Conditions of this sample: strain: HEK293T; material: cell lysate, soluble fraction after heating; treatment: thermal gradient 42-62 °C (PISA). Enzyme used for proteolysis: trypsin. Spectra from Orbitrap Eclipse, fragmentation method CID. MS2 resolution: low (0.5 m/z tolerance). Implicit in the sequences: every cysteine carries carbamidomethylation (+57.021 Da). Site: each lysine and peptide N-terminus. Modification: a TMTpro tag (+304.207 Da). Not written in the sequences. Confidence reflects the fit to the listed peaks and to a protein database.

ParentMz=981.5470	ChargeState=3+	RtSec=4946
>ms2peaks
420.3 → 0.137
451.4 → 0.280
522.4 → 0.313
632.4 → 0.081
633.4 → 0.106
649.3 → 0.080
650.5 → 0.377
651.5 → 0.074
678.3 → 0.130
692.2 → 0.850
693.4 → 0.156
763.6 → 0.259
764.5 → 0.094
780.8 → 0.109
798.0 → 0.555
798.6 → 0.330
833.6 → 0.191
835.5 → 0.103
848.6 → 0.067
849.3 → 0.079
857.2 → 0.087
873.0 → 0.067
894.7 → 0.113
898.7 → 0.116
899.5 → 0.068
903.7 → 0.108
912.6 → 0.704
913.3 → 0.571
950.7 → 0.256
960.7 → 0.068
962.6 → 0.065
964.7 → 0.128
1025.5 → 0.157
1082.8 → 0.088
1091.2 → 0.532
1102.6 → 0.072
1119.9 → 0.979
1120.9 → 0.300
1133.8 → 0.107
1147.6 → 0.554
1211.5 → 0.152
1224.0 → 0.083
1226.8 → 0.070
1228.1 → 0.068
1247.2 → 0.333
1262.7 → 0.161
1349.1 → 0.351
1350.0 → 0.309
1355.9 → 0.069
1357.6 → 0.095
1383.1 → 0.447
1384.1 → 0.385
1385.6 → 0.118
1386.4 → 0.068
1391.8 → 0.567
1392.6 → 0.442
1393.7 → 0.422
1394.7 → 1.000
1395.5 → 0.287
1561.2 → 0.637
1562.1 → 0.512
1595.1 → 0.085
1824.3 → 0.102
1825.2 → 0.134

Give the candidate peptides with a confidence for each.
DLCSGLKPDTQPQMIQAK [99%]

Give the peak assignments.
b1 (420.3), y1 (451.4), y2 (522.4), y3-H2O (632.4), y3-NH3 (633.4), y3 (650.5), y3 13C (651.5), b7^2+ (692.2), y4 (763.6), y4 13C (764.5), b4 or y11^2+ (780.8), b9^2+ (798.0), b10^2+ (848.6), y5 (894.7), b11-H2O^2+ (903.7), b11^2+ (912.6), b6 (950.7), b13^2+ (1025.5), y7-NH3 (1102.6), y7 (1119.9), y7 13C (1120.9), b15^2+ (1147.6), b16^2+ (1211.5), y17^2+ (1262.7), y9 (1349.1), y9 13C (1350.0), b7 (1383.1), b7 13C (1384.1), y11 (1561.2), y11 13C (1562.1), b9 (1595.1), b11 (1824.3), b11 13C (1825.2)

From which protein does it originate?
Ribonuclease P protein subunit p29 (POP4, O95707), residues 112 to 129.